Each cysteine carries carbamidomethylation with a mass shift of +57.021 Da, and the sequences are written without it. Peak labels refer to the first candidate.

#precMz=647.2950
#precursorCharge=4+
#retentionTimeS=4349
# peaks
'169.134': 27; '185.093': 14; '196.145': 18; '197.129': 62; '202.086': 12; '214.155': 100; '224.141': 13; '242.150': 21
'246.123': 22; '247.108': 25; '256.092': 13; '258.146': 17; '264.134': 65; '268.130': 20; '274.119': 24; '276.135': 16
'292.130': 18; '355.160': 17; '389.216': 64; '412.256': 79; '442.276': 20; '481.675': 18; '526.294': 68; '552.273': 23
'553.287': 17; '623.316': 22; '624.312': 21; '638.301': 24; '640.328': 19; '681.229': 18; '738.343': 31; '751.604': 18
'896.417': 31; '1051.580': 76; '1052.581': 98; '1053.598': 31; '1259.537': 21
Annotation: 389.216 [y3 +NQK] | 552.273 [y4 +Y] | 623.316 [y5 +A] | 738.343 [y6 +D] | 896.417 [y8 +GT] | 292.130 [b2 +QY] | 258.146 [y2-NH3] | 268.130 [y4-NH3²⁺] | 274.119 [b2-H2O] | 264.134 [a2]
Interpretation: QYPSTSTTVEGHTDSVGTDAYNQK, probability 0.90
Modifications: none; Elemental formula: C108H164N30O44; Intensity explained: 26%; Protein: Outer membrane porin F (oprF, P13794); Species: Pseudomonas aeruginosa; Neutral mass: 2585.151 Da; Order not shown by the fragments: Q1-Y2, P3-V16, G17-T18, N22-K24

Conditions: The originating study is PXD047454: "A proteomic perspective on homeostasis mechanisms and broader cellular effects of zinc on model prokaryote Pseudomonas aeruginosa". The biological material was derived from Pseudomonas aeruginosa PAO1. Experimental condition: material: cells; medium: M9 minimal medium; time: 16 h (mid-log phase). The protease here was trypsin. Instrument for these spectra: Q Exactive.